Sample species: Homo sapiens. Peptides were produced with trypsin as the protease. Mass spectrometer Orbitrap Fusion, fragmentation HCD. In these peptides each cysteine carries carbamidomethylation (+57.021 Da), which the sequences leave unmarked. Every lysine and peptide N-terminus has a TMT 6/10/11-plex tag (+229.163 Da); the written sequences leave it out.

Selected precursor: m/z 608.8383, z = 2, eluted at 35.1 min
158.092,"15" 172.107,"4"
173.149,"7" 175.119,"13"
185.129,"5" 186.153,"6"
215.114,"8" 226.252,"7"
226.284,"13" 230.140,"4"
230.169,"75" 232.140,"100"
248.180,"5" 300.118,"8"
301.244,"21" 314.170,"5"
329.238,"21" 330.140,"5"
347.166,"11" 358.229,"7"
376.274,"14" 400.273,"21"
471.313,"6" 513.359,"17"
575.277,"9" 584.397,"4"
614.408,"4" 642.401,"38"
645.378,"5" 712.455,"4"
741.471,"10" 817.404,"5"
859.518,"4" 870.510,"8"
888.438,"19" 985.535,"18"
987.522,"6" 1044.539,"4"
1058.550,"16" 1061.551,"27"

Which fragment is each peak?
175.119 y1 +R; 232.140 y2 +G; 347.166 y3 +D; 575.277 y5 +VE; 817.404 y7 +LE; 888.438 y8 +A; 329.238 b1 +V; 400.273 b2 +A; 513.359 b3 +L; 642.401 b4 +E; 741.471 b5 +V; 870.510 b6 +E; 985.535 b7 +D; 158.092 y1-NH3; 215.114 y2-NH3; 330.140 y3-NH3; 301.244 a1; 614.408 a4; 185.129 internal-AL; 314.170 internal-ALE; 230.169 tag ion

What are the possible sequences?
VALEVEDGR, probability 99%

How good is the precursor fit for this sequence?
The mass error is -3.4 ppm, as the calculated m/z is 608.8404.

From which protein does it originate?
Lysine-specific demethylase 5C (KDM5C, P41229), residues 779 to 787; number of other genes with the same peptide: 1.